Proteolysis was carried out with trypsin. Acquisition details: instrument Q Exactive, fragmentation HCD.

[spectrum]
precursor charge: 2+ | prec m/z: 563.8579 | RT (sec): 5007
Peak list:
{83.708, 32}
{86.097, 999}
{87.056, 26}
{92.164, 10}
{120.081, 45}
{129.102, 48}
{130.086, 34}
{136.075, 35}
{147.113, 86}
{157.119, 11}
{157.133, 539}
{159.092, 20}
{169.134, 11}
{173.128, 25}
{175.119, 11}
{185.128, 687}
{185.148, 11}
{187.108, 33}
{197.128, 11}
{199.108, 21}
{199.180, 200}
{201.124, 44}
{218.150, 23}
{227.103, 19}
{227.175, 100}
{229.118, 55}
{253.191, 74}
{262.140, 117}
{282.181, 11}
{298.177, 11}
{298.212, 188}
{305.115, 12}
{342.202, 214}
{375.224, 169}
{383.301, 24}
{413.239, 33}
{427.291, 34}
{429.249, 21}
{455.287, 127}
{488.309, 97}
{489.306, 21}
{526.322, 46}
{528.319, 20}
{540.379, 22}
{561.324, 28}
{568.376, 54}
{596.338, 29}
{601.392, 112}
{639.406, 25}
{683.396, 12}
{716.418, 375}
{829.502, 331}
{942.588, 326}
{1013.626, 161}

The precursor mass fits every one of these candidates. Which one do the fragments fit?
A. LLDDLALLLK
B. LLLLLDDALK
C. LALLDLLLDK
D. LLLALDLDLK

Choice C, LALLDLLLDK. Compare the matched b and y ions: 4 for A, 3 for B, 13 for C and 7 for D.

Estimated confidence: 0.99
Fragment annotation:
* 86.097 = imm L/I
* 129.102 = y1-H2O
* 130.086 = y1-NH3
* 147.113 = y1
* 157.133 = a2
* 185.128 = b2
* 199.180 = int. LL-CO
* 201.124 = int. LD-CO
* 227.175 = int. LL
* 229.118 = int. LD
* 262.140 = y2
* 298.212 = b3
* 342.202 = int. LLD
* 375.224 = y3
* 413.239 = int. ALLD
* 455.287 = int. LLDL
* 488.309 = y4
* 526.322 = b5
* 601.392 = y5
* 639.406 = b6
* 716.418 = y6
* 829.502 = y7
* 942.588 = y8
* 1013.626 = y9